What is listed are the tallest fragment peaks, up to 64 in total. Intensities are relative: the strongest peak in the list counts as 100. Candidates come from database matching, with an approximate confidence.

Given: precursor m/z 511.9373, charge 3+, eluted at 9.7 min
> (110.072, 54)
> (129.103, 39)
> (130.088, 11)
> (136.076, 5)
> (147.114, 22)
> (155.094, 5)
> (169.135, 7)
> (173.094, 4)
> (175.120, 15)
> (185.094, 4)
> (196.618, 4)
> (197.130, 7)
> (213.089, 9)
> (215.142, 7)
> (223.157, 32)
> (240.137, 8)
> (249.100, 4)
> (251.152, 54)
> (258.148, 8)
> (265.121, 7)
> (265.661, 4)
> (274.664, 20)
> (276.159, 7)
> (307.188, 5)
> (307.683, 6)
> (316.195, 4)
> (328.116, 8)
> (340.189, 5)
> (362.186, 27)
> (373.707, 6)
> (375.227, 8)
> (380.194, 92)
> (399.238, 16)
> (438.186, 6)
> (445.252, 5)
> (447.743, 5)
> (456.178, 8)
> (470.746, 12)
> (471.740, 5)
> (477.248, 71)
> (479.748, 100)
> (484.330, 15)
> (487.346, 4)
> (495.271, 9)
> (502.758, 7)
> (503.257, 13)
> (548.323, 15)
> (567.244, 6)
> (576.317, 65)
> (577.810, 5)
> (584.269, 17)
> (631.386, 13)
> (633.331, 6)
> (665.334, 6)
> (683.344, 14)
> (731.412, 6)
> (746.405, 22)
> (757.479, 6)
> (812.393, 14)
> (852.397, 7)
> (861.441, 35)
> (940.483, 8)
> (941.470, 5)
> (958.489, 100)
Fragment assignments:
ion	m/z
y1 +K	147.114
y2 +E	276.159
y3 +V	375.227
y5 +QK	631.386
y5^2	316.195
y6 +D	746.405
y6^2	373.707
y7 +D	861.441
y8 +P	958.489
y8^2	479.748
y10^2 +PV	577.810
b2 +HI	251.152
b3 +E	380.194
b4 +P	477.248
b5 +V	576.317
y1-H2O	129.103
y1-NH3	130.088
y2-H2O	258.148
y5-H2O^2	307.188
y5-NH3^2	307.683
y8-H2O	940.483
y8-NH3	941.470
y8-H2O^2	470.746
y11-H2O^2	633.331
b3-H2O	362.186
a2	223.157
a5	548.323
int PV-CO	169.135
int PD-CO	185.094
int PV	197.130
int PD	213.089
int PDD	328.116
int IEP	340.189
int PDDQ	456.178
int PDDQK	584.269
int PDDQKV	683.344
imm H	110.072
Sequence: HIEPVPDDQKVEK
Probability correct: 0.99
Next best: none found
Modifications: none
Error: +4.3 ppm
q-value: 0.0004
Cleavage: one end was not made by the enzyme
Order taken from the database: H1-I2, Q9-K10

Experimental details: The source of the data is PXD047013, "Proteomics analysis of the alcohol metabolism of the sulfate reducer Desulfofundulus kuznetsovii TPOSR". Sampled organism(s): Desulfofundulus sp. TPOSR. Sample details: strain: TPOSR (DSM 110707); genome: GCF_011393055.1; material: cells; time: mid-exponential phase. Enzyme: trypsin. Fragmentation was carried out by HCD, with Orbitrap Exploris 480 as the instrument.